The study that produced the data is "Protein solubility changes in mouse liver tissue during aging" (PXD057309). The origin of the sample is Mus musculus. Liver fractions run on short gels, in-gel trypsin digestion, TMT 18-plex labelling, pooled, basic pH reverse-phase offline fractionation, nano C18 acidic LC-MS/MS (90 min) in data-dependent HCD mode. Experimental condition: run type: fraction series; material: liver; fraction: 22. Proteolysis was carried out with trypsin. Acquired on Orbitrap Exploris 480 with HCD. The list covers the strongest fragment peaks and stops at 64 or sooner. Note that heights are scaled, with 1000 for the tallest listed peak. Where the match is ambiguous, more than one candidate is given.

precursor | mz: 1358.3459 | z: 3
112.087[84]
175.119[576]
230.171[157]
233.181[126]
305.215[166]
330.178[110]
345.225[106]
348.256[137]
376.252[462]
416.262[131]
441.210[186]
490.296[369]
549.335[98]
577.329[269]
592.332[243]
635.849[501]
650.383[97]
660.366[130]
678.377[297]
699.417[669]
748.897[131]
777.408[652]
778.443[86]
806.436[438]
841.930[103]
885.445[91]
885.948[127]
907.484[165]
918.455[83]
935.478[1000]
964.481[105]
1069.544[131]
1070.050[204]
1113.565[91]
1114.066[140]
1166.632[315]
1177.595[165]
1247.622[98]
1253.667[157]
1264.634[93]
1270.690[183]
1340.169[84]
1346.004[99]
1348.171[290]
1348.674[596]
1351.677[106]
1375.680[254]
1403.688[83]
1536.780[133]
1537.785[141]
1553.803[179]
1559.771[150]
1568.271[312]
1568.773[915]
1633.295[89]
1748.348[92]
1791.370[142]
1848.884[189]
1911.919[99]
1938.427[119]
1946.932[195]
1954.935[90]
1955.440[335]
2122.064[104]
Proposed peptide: (+304.21)-TSSTQEPSQQPASSGASPLSASEGPESPGSSRPSVAGLR
Match probability: 90%
Modified residues: a TMTpro tag on the N-terminus; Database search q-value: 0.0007; Neutral mass: 4072.016 Da; Stretches of unproven order: T1-E6, P7-Q10, P11-A16, P18-L19, S20-A21, P25-E26, P28-R32, P33-V35, G37-L38
Peak assignments: 1568.773 y33^2+i | 699.417 y7 | 777.408 y16^2 | 1348.674 y29^2+i | 175.119 y1 | 635.849 y13^2 | 1166.632 y12-NH3 | 1568.271 y33^2 | 1348.171 y29^2 | 592.332 y12^2 | 1070.050 y22^2+i | 1848.884 b16 | 441.210 internal-PSQQ | 1270.690 y13 | 1553.803 y16 | 305.215 cleaved tag | 1253.667 y13-NH3 | 1559.771 y33-NH3^2 | 1537.785 y16-NH3+i | 1536.780 y16-NH3 | 1069.544 y22^2 | 748.897 y15^2 | 416.262 y4 | 885.948 y18^2+i | 345.225 y3 | 964.481 y20^2 | 841.930 y17^2 | 885.445 y18^2 | 112.087 Imm-R-NH3 | 1403.688 y30-NH3^2